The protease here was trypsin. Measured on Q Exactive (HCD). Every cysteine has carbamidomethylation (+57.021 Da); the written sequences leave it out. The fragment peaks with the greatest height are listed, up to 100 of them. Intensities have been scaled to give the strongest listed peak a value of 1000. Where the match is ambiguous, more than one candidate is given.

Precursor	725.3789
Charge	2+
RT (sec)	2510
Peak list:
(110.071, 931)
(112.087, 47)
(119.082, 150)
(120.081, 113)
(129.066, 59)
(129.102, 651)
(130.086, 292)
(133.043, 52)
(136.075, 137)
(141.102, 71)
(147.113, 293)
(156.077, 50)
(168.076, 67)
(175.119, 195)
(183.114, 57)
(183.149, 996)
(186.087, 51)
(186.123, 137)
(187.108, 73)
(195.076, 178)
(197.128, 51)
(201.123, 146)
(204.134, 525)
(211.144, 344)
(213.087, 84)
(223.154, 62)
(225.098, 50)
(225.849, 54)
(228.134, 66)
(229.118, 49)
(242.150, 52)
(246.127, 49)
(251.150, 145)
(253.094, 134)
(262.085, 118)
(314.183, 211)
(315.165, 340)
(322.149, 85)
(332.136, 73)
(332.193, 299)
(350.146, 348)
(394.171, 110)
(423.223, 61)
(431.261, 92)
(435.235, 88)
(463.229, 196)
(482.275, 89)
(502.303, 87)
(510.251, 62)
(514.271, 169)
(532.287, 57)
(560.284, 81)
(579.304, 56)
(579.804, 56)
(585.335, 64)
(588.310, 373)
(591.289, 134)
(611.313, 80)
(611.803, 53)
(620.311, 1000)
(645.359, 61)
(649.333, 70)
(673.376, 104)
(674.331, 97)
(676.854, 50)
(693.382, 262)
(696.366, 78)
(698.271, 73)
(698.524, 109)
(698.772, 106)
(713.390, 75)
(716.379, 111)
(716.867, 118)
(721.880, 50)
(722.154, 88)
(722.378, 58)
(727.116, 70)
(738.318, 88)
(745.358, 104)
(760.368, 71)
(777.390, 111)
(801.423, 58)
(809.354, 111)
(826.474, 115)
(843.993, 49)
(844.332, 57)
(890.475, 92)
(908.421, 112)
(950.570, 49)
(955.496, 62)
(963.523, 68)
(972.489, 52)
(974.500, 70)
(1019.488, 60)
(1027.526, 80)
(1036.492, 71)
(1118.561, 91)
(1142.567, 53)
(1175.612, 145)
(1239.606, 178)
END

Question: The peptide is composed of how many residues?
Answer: 13 residues long.

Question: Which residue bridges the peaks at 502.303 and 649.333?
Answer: The step is 147.030; methionine (M) with oxidation has residue mass 147.035 and matches it.

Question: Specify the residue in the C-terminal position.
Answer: It is lysine (K).

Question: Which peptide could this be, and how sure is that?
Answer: PLPDHLQM(+15.99)AVQGK
Probability: 99%
Competing matches: none

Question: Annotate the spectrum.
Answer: imm. H = 110.071, y1-H2O = 129.102, y1-NH3 = 130.086, y1 = 147.113, a2 = 183.149, QG internal = 186.087, y2-H2O = 186.123, y2-NH3 = 187.108, y2 = 204.134, b2 = 211.144, PD internal = 213.087, HL-CO internal = 223.154, DH-CO internal = 225.098, VQ internal = 228.134, LQ internal = 242.150, HL internal = 251.150, DH internal = 253.094, y3-H2O = 314.183, y3-NH3 = 315.165, y3 = 332.193, PDH internal = 350.146, b4 = 423.223, y4 = 431.261, LPDH internal = 463.229, y9-CH4SO++ = 482.275, y5 = 502.303, b9++ = 510.251, y9++ = 514.271, a5 = 532.287, b5 = 560.284, y6-CH4SO = 585.335, y11-CH4SO++ = 588.310, PDHLQ internal = 591.289, y11-H2O++ = 611.313, y11-NH3++ = 611.803, y11++ = 620.311, y6 = 649.333, y12++ = 676.854, parent-CH4SO++ = 693.382, y7-CH4SO = 713.390, parent-H2O++ = 716.379, parent-NH3++ = 716.867, y7-NH3 = 760.368, y7 = 777.390, b7 = 801.423, y8-CH4SO = 826.474, y8 = 890.475, b9-CH4SO = 955.496, b9 = 1019.488, y9 = 1027.526, b10 = 1118.561, y10 = 1142.567, y11-CH4SO = 1175.612, y11 = 1239.606

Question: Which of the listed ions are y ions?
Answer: y1, y2, y3, y4, y5, y6, y7, y8, y9, y10, y11 and y12.